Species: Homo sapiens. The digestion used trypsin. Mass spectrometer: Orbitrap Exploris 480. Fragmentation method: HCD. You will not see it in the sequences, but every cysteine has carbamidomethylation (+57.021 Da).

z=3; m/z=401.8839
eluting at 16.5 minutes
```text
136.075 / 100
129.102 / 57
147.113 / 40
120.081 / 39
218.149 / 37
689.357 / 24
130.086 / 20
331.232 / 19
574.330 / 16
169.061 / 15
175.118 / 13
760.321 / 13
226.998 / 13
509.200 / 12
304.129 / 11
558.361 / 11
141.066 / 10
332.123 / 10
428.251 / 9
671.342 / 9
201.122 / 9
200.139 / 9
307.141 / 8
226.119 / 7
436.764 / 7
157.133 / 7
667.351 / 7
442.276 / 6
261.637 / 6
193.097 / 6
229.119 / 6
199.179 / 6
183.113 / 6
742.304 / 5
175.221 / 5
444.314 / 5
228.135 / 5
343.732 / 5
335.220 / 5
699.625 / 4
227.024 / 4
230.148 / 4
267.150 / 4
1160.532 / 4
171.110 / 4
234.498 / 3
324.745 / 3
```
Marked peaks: [(147.113, "y(1)"), (218.149, "y(2)"), (331.232, "y(3)"), (444.314, "y(4)"), (558.361, "y(5)"), (343.732, "y(6)^2+"), (436.764, "y(8)^2+"), (169.061, "b(2)"), (332.123, "b(3)"), (760.321, "b(7)"), (129.102, "y(1)-18"), (130.086, "y(1)-17"), (200.139, "y(2)-18"), (201.122, "y(2)-17"), (335.220, "y(6)-17^2+"), (428.251, "y(8)-17^2+"), (742.304, "b(7)-18"), (141.066, "a(2)"), (304.129, "a(3)"), (228.135, "internal-NL"), (136.075, "Y immonium")]
Best hit: [-18.0106]-EGYADKNLIAK (moderate, 75%)